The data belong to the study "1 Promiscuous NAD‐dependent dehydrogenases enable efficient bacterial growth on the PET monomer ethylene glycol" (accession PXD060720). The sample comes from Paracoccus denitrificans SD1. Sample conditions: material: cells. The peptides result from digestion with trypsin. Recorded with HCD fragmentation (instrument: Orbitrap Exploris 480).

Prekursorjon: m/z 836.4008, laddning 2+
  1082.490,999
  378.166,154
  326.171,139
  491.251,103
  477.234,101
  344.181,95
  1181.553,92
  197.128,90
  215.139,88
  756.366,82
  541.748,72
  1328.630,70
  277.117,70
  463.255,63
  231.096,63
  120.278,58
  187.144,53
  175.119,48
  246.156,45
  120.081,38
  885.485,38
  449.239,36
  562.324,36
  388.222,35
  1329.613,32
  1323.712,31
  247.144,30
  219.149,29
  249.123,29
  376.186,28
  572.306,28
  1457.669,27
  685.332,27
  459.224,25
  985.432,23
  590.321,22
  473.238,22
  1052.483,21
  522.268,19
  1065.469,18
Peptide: ITEFVPNDAYFEAR
Est. probability: 99%
Modifications: none
Molecular formula: C77H110N18O24
Mass error: -4.2 ppm
Bond coverage: 10 of 13
Species: Paracoccus denitrificans
Precursor neutral mass: 1670.787 Da
Stretches of unproven order: I1-T2, N7-D8, F11-E12
Peak annotations: immonium F (120.081), y1 (175.119), a2 (187.144), b2-18 (197.128), b2 (215.139), int(FV-28) (219.149), int(TE) (231.096), y2 (246.156), int(FV) (247.144), int(EF-28) (249.123), int(EF) (277.117), b3-18 (326.171), b3 (344.181), int(EFV) (376.186), int(TEF) (378.166), a4 (463.255), b4-18 (473.238), int(TEFV) (477.234), b4 (491.251), y4 (522.268), y9^2 (541.748), a5 (562.324), b5-18 (572.306), b5 (590.321), y5 (685.332), y6 (756.366), y8 (985.432), y9-17 (1065.469), y9 (1082.490), y10 (1181.553), y11 (1328.630), y12 (1457.669)